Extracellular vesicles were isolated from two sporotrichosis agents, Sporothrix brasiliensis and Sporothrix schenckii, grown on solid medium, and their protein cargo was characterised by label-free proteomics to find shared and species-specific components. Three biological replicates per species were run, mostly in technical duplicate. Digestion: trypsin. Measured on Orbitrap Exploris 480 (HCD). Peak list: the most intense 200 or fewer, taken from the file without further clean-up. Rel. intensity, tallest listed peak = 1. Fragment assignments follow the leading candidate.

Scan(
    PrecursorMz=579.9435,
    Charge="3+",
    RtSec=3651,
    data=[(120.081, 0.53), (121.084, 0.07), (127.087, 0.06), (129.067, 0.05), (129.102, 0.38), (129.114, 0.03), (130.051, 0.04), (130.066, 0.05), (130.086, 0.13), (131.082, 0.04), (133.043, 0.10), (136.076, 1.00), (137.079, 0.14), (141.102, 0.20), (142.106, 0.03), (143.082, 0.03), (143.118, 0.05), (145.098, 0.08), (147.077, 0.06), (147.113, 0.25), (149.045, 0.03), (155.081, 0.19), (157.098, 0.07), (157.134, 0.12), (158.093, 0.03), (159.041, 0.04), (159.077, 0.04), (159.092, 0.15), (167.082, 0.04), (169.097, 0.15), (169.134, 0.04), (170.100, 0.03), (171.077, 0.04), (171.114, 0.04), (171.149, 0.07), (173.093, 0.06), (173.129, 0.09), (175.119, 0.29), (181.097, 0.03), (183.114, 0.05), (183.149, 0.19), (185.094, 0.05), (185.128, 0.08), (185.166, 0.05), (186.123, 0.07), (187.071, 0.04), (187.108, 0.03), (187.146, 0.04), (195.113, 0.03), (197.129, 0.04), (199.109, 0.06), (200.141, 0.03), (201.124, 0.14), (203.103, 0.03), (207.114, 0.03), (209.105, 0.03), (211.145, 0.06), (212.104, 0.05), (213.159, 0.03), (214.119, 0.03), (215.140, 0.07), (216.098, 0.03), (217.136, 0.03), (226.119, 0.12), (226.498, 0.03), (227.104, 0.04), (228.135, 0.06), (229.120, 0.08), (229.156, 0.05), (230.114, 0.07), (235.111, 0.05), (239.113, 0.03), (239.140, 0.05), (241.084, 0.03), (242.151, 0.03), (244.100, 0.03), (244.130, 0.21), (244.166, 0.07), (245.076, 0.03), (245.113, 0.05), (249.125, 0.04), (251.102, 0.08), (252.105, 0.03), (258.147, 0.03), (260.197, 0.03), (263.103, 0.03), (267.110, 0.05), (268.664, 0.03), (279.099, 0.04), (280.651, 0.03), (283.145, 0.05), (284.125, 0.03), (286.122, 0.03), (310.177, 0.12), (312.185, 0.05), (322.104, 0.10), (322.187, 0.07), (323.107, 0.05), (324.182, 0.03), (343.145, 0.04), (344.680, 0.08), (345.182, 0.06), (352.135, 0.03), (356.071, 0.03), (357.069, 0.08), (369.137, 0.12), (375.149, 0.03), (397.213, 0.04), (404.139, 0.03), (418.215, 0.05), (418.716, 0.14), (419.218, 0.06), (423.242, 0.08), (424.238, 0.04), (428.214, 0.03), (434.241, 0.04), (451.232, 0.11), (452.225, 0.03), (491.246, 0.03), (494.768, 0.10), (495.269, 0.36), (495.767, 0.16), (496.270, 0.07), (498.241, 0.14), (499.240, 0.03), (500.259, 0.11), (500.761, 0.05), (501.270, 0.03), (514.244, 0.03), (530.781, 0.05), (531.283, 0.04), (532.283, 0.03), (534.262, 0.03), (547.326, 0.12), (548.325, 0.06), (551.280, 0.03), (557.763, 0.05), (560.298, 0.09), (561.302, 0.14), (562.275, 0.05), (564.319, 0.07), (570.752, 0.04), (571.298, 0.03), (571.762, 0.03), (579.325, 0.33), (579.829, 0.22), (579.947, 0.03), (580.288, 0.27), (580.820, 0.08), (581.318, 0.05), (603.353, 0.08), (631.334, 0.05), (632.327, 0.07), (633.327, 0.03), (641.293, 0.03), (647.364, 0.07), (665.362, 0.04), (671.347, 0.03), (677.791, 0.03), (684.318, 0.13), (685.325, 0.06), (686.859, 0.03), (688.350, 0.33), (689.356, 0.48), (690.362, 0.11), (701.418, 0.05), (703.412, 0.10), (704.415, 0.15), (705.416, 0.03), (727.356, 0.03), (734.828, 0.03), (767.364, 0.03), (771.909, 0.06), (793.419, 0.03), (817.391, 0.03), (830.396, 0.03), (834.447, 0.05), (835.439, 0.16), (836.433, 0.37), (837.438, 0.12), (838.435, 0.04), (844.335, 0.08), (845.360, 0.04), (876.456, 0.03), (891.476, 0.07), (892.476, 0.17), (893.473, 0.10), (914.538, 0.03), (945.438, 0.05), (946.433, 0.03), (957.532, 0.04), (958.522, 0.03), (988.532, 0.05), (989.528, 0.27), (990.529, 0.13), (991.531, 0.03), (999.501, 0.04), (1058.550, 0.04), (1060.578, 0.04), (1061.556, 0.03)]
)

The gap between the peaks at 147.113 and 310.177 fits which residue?
A residue mass of 163.063, that of tyrosine (Y), matches the observed gap of 163.064.

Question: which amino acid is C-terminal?
K (lysine).

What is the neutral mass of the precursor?
1736.809 Da, found by subtracting 1.00728 from the m/z and multiplying the difference by 3.

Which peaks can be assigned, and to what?
y(1) +K	147.113
y(2) +Y	310.177
y(4) +GM	498.241
y(5) +W	684.318
b(2) +LA	185.128
b(3) +H	322.187
b(4) +E	451.232
b(4) 2+	226.119
b(5) +L	564.319
b(6) +T	665.362
b(7) +Q	793.419
b(7) 2+	397.213
y(1)-H2O	129.102
y(1)-NH3	130.086
y(2)-NH3 2+	147.077
b(6)-H2O 2+	324.182
b(8)-H2O	876.456
a(2)	157.134
int. GMY	352.135
int. WGM	375.149
int. C(cam)WG	404.139
C(cam) immonium	133.043
Y immonium	136.076
W immonium	159.092
Y immonium iso1	137.079
y(4) iso1	499.240
y(5) iso1	685.325

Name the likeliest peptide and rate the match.
* LAHELTQTC(cam)WGMYK (99%)

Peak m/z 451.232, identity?
The m/z 451.232 peak is b(4), meaning the first 4 residues (LAHE), charge 1+.

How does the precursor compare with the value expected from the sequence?
Calculated m/z: 579.9411; error: +4.2 ppm.